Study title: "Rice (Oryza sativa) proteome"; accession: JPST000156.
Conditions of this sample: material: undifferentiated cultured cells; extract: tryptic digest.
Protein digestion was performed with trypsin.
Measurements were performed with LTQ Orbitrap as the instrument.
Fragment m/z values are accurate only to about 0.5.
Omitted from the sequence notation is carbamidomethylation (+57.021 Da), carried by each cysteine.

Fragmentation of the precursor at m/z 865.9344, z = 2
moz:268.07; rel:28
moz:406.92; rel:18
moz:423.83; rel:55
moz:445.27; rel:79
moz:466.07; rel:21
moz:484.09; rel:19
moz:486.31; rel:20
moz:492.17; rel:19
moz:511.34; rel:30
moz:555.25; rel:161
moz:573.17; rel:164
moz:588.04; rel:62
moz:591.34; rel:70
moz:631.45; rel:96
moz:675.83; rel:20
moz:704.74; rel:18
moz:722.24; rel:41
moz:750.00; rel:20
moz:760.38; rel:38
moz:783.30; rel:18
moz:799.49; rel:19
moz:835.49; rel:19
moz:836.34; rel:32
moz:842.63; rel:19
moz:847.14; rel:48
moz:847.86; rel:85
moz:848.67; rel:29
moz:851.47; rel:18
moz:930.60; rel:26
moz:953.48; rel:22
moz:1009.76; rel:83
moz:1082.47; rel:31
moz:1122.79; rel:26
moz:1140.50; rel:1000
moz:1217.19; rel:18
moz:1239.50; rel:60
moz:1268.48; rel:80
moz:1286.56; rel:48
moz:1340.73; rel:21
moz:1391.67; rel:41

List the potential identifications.
TMASTVPLAVEGEPSNK (99%)

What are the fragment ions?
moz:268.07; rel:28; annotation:unassigned
moz:406.92; rel:18; annotation:unassigned
moz:423.83; rel:55; annotation:unassigned
moz:445.27; rel:79; annotation:y4
moz:466.07; rel:21; annotation:y9 2+
moz:484.09; rel:19; annotation:unassigned
moz:486.31; rel:20; annotation:unassigned
moz:492.17; rel:19; annotation:unassigned
moz:511.34; rel:30; annotation:unassigned
moz:555.25; rel:161; annotation:unassigned
moz:573.17; rel:164; annotation:b6-H2O
moz:588.04; rel:62; annotation:unassigned
moz:591.34; rel:70; annotation:b6
moz:631.45; rel:96; annotation:y6
moz:675.83; rel:20; annotation:unassigned
moz:704.74; rel:18; annotation:unassigned
moz:722.24; rel:41; annotation:unassigned
moz:750.00; rel:20; annotation:y15 2+
moz:760.38; rel:38; annotation:y7
moz:783.30; rel:18; annotation:unassigned
moz:799.49; rel:19; annotation:unassigned
moz:835.49; rel:19; annotation:unassigned
moz:836.34; rel:32; annotation:unassigned
moz:842.63; rel:19; annotation:unassigned
moz:847.14; rel:48; annotation:unassigned
moz:847.86; rel:85; annotation:unassigned
moz:848.67; rel:29; annotation:unassigned
moz:851.47; rel:18; annotation:unassigned
moz:930.60; rel:26; annotation:y9
moz:953.48; rel:22; annotation:b10-H2O
moz:1009.76; rel:83; annotation:unassigned
moz:1082.47; rel:31; annotation:b11-H2O
moz:1122.79; rel:26; annotation:y11-H2O
moz:1140.50; rel:1000; annotation:y11
moz:1217.19; rel:18; annotation:unassigned
moz:1239.50; rel:60; annotation:y12
moz:1268.48; rel:80; annotation:b13-H2O
moz:1286.56; rel:48; annotation:b13
moz:1340.73; rel:21; annotation:y13
moz:1391.67; rel:41; annotation:unassigned

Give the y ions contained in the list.
y4, y6, y7, y9, y11, y12, y13 and y15.